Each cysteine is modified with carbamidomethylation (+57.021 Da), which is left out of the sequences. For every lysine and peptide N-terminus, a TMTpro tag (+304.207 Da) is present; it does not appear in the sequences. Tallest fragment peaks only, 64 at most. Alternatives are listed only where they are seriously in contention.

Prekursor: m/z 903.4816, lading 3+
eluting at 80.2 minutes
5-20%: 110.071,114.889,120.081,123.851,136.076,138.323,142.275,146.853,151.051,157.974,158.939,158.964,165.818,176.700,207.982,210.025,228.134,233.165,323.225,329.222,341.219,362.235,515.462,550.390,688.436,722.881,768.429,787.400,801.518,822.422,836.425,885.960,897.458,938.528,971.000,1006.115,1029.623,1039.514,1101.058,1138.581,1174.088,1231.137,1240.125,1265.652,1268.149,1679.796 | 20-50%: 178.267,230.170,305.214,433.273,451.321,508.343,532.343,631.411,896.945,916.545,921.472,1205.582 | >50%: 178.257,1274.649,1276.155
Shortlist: not identified

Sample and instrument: Organism(s): Mus musculus. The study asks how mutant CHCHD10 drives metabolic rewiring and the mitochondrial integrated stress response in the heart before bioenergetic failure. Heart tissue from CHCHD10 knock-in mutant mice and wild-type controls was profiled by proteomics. Sample conditions: material: heart. The digest was prepared with trypsin. Mass spectrometer Orbitrap Fusion Lumos, fragmentation HCD.